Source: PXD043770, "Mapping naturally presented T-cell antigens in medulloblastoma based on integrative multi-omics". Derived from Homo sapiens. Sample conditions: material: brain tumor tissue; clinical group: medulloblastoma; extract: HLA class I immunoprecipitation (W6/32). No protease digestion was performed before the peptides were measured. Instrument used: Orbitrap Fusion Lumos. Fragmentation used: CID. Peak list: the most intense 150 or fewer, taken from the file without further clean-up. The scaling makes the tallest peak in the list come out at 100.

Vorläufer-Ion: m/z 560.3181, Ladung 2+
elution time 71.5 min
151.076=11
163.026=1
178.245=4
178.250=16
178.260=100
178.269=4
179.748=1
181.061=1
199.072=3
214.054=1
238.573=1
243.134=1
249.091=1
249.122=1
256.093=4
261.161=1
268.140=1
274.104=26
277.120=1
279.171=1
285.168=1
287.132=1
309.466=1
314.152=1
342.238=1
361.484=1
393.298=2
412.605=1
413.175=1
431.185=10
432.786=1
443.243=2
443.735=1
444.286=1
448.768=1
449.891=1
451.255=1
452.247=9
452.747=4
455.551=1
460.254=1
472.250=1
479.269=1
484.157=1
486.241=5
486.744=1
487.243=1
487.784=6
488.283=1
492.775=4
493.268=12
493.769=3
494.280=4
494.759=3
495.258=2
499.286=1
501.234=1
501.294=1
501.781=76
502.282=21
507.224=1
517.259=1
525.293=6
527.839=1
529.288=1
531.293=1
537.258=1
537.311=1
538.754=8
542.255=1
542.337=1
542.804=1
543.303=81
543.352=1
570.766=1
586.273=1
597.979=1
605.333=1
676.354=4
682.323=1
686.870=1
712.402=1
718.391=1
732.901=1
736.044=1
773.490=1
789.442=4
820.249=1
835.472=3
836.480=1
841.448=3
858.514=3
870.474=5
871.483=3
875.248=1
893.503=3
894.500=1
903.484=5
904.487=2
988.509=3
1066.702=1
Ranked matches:
1) QRPFFLNVV - good, 95%
Precursor mass error: -1.8 ppm
Matched intensity: 31%
Bond coverage: 6 of 8
From protein: Glutathione hydrolase 5 proenzyme (GGT5, P36269)
Organism: Homo sapiens
Measured neutral mass: 1118.622 Da
Residues whose order the peaks leave open: Q1-R2, P3-F4
What each peak is: b_2-NH3+ (268.140) | b_2+ (285.168) | b_7-H2O++ (443.243) | b_7-NH3++ (443.735) | y_4+ (444.286) | b_7++ (452.247) | b_7++ iso1 (452.747) | y_8-NH3++ (487.784) | y_8-NH3++ iso1 (488.283) | b_8-H2O++ (492.775) | b_8-NH3++ (493.268) | b_8-NH3++ iso1 (493.769) | a_4+ (501.294) | b_8++ (501.781) | b_8++ iso1 (502.282) | b_4+ (529.288) | b_5+ (676.354) | internal PFFLNV (718.391) | b_6+ (789.442) | y_7+ (835.472) | y_7+ iso1 (836.480) | b_7+ (903.484) | b_7+ iso1 (904.487)